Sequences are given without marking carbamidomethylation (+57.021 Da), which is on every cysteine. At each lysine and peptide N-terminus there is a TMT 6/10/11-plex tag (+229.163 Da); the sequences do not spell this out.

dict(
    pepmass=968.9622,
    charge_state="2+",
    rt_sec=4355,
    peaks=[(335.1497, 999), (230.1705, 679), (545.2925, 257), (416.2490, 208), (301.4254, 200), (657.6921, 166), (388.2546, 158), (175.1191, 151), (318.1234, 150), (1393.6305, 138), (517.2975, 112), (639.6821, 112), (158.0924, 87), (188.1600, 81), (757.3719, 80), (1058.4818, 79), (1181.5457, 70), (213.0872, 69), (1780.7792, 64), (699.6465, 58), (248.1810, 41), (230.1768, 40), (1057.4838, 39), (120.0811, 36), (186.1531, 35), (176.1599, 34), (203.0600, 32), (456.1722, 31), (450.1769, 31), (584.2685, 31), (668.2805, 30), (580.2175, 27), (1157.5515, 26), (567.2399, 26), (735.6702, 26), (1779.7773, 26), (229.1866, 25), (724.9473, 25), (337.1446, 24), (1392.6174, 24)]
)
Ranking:
#1 WEPDENGVIAFDCR, 99%
Mods: only the fixed ones | Chemical formula: C82[13C]4H126N21[15N]O27S | Backbone bonds with an ion: 8 of 13 | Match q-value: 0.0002 | Protein's organism: Mus musculus | Residues whose order the peaks leave open: P3-D4, E5-G7, V8-I9, A10-F11
Interpreted peaks: immonium F (120.08), y1-NH3 (158.09), y1 (175.12), internal-PD (213.09), cleaved tag (230.17), y2-NH3 (318.12), y2 (335.15), a1 (388.25), b1 (416.25), y3 (450.18), internal-PDEN (456.17), a2 (517.30), b2 (545.29), y4-NH3 (580.22), y5 (668.28), b4 (757.37), b7 (1057.48), y12 (1392.62)

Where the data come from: Sample: Mus musculus. The sample was digested using trypsin. Setup: Q Exactive HF, HCD.